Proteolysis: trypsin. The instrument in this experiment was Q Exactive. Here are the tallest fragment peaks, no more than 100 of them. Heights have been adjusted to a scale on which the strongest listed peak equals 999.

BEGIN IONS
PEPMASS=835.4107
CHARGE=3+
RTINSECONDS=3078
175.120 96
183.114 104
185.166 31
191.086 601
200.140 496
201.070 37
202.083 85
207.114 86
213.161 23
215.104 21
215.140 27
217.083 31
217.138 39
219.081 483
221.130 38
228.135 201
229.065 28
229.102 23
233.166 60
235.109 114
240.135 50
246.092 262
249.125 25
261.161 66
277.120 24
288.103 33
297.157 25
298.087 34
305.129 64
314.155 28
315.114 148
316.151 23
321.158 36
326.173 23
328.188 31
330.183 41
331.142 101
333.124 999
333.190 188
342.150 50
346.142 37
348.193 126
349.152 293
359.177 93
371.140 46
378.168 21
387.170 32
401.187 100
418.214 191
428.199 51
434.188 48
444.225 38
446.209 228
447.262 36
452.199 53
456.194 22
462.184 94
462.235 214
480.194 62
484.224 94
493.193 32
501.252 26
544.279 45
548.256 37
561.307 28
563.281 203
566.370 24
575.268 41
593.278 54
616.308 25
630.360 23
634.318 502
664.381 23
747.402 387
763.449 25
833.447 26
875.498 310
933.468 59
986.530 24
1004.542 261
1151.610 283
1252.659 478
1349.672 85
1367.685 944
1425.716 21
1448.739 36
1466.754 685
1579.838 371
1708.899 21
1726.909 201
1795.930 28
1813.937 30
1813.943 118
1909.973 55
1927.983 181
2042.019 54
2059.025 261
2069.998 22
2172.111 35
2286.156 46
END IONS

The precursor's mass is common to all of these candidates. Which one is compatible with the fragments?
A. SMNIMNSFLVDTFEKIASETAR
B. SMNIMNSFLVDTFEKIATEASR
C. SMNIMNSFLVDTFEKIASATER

Answer: B
Looking at matched b and y ions, we get 20 for A, 22 for B and 20 for C.

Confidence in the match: 99%
Fragment annotation: y1 = 175.12, int(LV-CO) = 185.17, a2 = 191.09, int(NI-CO) = 200.14, b2-H2O = 201.07, int(NS) = 202.08, int(SF-CO) = 207.11, int(LV) = 213.16, int(VD) = 215.10, int(DT) = 217.08, b2 = 219.08, int(TF-CO) = 221.13, int(NI) = 228.14, int(FL-CO) = 233.17, int(SF) = 235.11, int(MN) = 246.09, int(TF) = 249.13, int(FL) = 261.16, int(FE) = 277.12, a3 = 305.13, b3-H2O = 315.11, int(VDT) = 316.15, int(LVD) = 328.19, int(SFL-H2O) = 330.18, int(NSF-H2O) = 331.14, b3 = 333.12, y3 = 333.19, int(SFL) = 348.19, int(NSF) = 349.15, int(MNI) = 359.18, int(TFE) = 378.17, a4 = 418.21, b4-H2O = 428.20, y4-H2O = 444.23, b4 = 446.21, int(SFLV) = 447.26, y4 = 462.24, int(MNSF) = 480.19, int(DTFE) = 493.19, y5 = 563.28, y6-H2O = 616.31, y6 = 634.32, y7 = 747.40, y8 = 875.50, y9-H2O = 986.53, y9 = 1004.54, y10 = 1151.61, y11 = 1252.66, y12-H2O = 1349.67, y12 = 1367.69, y13-H2O = 1448.74, y13 = 1466.75, y14 = 1579.84, y15-H2O = 1708.90, y15 = 1726.91, y16-H2O = 1795.93, y16 = 1813.94, y17-H2O = 1909.97, y17 = 1927.98, y18 = 2059.03, y19 = 2172.11, y20 = 2286.16